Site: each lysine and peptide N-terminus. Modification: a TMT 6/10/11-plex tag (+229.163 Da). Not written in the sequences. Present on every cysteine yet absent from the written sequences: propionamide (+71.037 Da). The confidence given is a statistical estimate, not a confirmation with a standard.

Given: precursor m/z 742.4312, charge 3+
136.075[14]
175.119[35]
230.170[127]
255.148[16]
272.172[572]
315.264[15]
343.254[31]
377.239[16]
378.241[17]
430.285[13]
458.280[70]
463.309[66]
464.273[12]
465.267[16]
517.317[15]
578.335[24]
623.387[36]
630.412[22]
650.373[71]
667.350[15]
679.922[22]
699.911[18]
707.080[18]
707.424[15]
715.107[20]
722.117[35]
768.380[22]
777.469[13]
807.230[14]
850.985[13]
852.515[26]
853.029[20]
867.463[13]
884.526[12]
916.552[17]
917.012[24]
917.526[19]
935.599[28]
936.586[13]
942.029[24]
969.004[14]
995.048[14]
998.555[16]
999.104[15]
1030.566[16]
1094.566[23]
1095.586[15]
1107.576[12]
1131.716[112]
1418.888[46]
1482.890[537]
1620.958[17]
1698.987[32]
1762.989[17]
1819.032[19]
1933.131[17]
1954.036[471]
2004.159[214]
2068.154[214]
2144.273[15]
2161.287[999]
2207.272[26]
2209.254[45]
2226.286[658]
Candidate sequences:
1. LDM[Oxidation]YVLNPVKDSK [90%]
Modifications: oxidation on M3 | Calculated monoisotopic mass: 2224.2746 Da | Intensity explained: 15% | Bond coverage: 10 of 12 | Protein's organism: Mus musculus | Precursor neutral mass: 2224.272 Da | Stretches of unproven order: P8-V9, S12-K13
What each peak is: 136.075 immonium Y, 230.170 cleaved tag, 315.264 a1+, 343.254 b1+, 430.285 a2+, 458.280 b2+, 463.309 y2+, 578.335 y3+, 623.387 y7++, 679.922 y8++, 768.380 b4+, 867.463 b5+, 917.012 b12-NH3++, 935.599 y4+, 942.029 y12++, 1094.566 b7+, 1131.716 y6+, 1620.958 y10+, 1698.987 b11-CH4SO+, 1762.989 b11+, 1819.032 y12-CH4SO+

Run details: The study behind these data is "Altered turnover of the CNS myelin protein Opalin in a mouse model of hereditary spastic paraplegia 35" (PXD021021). Source organism: Mus musculus. Sample details: material: brain myelin; mixed conditions: wild type and FA2H knockout at 6, 13 and 17 months. The digest was prepared with trypsin. The instrument was LTQ Orbitrap Velos. The peak lists were processed by MaxQuant, which moves fragments of known charge to their 1+ m/z.